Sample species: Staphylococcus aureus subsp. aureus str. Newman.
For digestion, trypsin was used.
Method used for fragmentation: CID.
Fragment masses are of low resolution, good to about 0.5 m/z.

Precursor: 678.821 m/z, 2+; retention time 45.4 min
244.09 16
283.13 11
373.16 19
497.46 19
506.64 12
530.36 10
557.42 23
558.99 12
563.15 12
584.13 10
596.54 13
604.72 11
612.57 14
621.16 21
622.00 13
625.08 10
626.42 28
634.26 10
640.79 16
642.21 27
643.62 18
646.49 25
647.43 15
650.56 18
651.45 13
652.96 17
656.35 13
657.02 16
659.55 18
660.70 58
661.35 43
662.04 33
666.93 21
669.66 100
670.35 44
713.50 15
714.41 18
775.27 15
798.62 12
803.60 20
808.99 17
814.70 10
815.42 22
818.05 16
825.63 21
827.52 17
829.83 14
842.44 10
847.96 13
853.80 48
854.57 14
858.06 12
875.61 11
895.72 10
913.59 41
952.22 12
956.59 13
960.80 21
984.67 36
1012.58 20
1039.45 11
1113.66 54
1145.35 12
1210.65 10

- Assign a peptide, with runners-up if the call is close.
  NEEADDSVTIAGK(+8), 99%

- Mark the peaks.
  283.13 is y3+, 497.46 is y5+, 596.54 is y6+, 798.62 is y8+, 913.59 is y9+, 984.67 is y10+, 1113.66 is y11+, 557.42 is y11++, 244.09 is b2+, 373.16 is b3+, 656.35 is b6-H2O+, 842.44 is b8-H2O+, 669.66 is parent-H2O++

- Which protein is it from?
  Diaminopimelate decarboxylase (lysA, A0A0H3KCP4), residues 335 to 347.

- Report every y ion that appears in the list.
  y3, y5, y6, y8, y9, y10 and y11.

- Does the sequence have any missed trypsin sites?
  No missed sites.

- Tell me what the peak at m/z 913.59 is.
  You are looking at y9+ at m/z 913.59, which corresponds to the last 9 residues (DDSVTIAGK), charge 1+.